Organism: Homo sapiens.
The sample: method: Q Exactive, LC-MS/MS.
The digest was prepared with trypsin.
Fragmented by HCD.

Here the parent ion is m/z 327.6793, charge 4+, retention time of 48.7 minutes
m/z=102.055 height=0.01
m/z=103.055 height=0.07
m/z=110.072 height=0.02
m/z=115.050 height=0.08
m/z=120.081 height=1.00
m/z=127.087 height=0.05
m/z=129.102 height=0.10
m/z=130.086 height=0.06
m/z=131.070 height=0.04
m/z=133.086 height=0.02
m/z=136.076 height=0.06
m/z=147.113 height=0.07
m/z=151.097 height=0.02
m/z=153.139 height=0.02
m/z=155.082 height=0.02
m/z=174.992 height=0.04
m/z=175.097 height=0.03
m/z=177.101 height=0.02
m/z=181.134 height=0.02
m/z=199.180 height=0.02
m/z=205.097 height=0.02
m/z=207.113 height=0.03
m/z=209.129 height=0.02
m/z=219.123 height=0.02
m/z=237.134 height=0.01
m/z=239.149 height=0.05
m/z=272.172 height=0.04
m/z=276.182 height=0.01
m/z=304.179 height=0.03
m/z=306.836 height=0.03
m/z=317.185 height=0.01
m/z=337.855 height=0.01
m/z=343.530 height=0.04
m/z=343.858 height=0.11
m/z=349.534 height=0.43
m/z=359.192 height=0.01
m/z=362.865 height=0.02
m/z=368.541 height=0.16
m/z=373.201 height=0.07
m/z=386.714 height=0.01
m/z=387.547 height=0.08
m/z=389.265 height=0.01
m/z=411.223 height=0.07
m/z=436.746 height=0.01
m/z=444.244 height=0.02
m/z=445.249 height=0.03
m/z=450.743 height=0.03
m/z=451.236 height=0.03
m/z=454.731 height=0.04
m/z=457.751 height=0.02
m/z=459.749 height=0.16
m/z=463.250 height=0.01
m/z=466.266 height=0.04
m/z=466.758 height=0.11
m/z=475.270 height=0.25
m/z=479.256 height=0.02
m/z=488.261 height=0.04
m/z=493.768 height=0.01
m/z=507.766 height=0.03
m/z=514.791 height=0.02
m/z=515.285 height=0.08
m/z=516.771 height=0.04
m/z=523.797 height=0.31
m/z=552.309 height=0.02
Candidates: {"FGGPGARARYQK": 0.90}
Mods: none
Monoisotopic mass: 1306.6895 Da
Precursor error: -1.0 ppm
Intensity explained: 67%
Source protein: Small ribosomal subunit protein uS9 (RPS16, P62249)
Protein's organism: Homo sapiens
Order not shown by the fragments: G5-Q11
Explained peaks: imm. F 120.081, y9^3 349.534, y9^2 523.797, y8^2 475.270, y10^3 368.541, y8-NH3^2 466.758, y1-H2O 129.102, y9-NH3^2 515.285, y11^3 387.547, internal GG 115.050, y1 147.113, y1-NH3 130.086, imm. Y 136.076, internal GP-CO 127.087, y10^2 552.309, a2 177.101, internal GP 155.082, b2 205.097, y8^3 317.185